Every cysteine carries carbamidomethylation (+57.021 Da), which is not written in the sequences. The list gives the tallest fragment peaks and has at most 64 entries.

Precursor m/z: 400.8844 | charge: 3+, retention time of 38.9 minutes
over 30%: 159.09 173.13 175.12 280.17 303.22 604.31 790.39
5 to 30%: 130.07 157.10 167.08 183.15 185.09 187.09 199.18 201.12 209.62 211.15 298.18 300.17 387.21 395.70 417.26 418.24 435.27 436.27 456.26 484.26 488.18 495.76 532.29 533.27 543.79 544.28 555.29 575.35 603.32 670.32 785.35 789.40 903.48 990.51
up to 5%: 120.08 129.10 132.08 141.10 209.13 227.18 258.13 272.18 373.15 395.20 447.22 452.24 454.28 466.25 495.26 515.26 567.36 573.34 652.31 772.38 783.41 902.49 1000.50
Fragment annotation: 175.12 = y(1), 303.22 = y(2), 418.24 = y(3), 209.62 = y(3)^2+, 533.27 = y(4), 604.31 = y(5), 790.39 = y(6), 395.70 = y(6)^2+, 903.48 = y(7), 452.24 = y(7)^2+, 990.51 = y(8), 495.76 = y(8)^2+, 544.28 = y(9)^2+, 211.15 = b(2), 298.18 = b(3), 783.41 = b(7), 515.26 = y(4)-H2O, 772.38 = y(6)-H2O, 280.17 = b(3)-H2O, 183.15 = a(2), 157.10 = int(PS-CO), 167.08 = int(PS-H2O), 173.13 = int(SL-CO), 185.09 = int(PS), 201.12 = int(SL), 258.13 = int(WA), 272.18 = int(LW-CO), 300.17 = int(LW), 373.15 = int(WAD), 387.21 = int(SLW), 484.26 = int(PSLW), 488.18 = int(WADN(deam)), 555.29 = int(PSLWA), 670.32 = int(PSLWAD), 159.09 = imm. W
Hits:
1. LPSLWADN(deam)KR: secure
PTMs: deamidation on N8; Molecular formula: C54H85N15O16; Monoisotopic mass: 1199.6299 Da; Intensity explained: 77%

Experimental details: The sample was prepared from Homo sapiens. Enzymatic digestion was performed using trypsin. For these spectra the fragmentation method was HCD.